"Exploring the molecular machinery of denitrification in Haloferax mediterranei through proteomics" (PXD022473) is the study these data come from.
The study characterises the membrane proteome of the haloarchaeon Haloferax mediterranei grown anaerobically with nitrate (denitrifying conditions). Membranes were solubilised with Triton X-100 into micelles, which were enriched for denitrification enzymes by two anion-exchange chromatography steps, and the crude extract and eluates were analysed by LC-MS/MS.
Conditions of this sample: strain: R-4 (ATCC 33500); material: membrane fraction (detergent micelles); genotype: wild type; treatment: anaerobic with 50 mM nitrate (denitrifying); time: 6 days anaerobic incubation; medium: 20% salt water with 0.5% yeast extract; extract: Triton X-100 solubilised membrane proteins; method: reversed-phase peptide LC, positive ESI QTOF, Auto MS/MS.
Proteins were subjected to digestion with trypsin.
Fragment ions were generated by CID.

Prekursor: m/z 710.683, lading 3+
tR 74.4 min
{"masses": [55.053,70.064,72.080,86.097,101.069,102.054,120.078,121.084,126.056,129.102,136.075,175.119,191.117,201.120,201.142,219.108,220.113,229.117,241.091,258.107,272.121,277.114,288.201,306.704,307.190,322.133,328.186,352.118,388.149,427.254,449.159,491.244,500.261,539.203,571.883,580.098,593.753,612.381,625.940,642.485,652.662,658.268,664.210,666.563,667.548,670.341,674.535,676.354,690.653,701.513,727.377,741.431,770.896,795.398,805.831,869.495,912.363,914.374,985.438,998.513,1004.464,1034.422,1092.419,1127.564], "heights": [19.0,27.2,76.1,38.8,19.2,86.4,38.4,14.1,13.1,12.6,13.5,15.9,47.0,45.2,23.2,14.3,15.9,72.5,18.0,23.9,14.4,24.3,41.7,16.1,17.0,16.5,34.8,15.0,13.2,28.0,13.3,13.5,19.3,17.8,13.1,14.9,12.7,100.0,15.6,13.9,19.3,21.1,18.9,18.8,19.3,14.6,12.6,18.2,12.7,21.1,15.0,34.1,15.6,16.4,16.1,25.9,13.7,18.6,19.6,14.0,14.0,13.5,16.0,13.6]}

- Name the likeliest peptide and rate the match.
  - VEVVGDAGEFEEQEPNILR (high)

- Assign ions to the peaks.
  70.06 (imm. P), 72.08 (imm. V), 86.10 (imm. L/I), 102.05 (imm. E), 120.08 (imm. F), 175.12 (y1), 201.12 (a2), 229.12 (b2), 258.11 (internal-EQ), 272.12 (internal-VGD), 288.20 (y2), 328.19 (b3), 427.25 (b4), 491.24 (y8-NH3^2), 612.38 (y5), 670.34 (b7), 741.43 (y6), 869.50 (y7), 998.51 (y8), 1127.56 (y9)

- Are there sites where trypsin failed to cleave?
  The peptide contains none.

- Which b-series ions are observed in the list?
  b2, b3, b4 and b7.

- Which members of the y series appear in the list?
  y1, y2, y5, y6, y7, y8 and y9.

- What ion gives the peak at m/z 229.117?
  m/z 229.117 is assigned as b2, that is, the first 2 residues (VE), charge 1+.